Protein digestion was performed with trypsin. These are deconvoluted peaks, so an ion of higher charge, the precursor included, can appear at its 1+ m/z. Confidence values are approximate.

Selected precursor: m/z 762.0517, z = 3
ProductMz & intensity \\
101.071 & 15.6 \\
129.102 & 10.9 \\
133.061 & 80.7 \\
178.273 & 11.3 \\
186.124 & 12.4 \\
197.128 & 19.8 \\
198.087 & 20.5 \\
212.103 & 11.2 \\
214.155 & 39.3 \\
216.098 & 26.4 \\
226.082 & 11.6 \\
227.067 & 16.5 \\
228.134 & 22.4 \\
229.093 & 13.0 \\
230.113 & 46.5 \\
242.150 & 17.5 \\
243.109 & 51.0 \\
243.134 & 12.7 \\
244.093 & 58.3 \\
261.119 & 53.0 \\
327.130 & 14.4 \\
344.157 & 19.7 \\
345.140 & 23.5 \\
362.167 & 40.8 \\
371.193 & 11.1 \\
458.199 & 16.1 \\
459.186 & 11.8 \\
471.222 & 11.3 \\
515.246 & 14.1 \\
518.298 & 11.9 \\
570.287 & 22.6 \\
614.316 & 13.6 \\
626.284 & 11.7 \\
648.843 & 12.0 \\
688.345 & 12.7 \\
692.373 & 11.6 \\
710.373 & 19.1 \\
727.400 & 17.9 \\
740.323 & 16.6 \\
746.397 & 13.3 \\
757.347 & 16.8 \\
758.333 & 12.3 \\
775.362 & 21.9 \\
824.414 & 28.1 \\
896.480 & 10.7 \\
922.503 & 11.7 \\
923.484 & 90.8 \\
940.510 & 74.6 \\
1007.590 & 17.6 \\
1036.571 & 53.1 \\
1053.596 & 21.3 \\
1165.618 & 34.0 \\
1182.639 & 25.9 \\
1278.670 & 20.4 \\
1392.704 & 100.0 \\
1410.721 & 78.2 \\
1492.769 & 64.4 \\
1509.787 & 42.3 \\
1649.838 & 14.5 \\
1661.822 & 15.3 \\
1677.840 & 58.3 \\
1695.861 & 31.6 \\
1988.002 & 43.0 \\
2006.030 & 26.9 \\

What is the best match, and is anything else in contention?
1) QLEDKINVLENNVGELNTQN 99%

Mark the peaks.
133.06: y1
261.12: y2
362.17: y3
775.36: y7
242.15: b2
371.19: b3
614.32: b5
727.40: b6
940.51: b8
1053.60: b9
1182.64: b10
648.84: b11^2
1410.72: b12
1509.79: b13
1695.86: b15
243.11: y2-H2O
244.09: y2-NH3
344.16: y3-H2O
345.14: y3-NH3
458.20: y4-H2O
459.19: y4-NH3
757.35: y7-H2O
758.33: y7-NH3
710.37: b6-NH3
824.41: b7-NH3
922.50: b8-H2O
923.48: b8-NH3
1036.57: b9-NH3
518.30: b9-H2O^2
1165.62: b10-NH3
1278.67: b11-H2O
1392.70: b12-H2O
1492.77: b13-NH3
746.40: b13-H2O^2
1677.84: b15-H2O
2006.03: b18-H2O
101.07: a1
214.16: a2
198.09: internal NT-H2O
212.10: internal TQ-H2O
216.10: internal NT
228.13: internal IN
229.09: internal NN
230.11: internal TQ
243.13: internal LE
471.22: internal LENN

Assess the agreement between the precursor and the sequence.
By calculation the m/z is 762.0520, which means an error of -0.4 ppm.

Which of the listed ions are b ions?
b2, b3, b5, b6, b8, b9, b10, b11, b12, b13 and b15.

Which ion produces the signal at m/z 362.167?
That's y3 at m/z 362.167, in other words the last 3 residues (TQN), charge 1+.

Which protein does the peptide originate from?
Uncharacterized protein (A0A913WWE5), residues 585 to 604.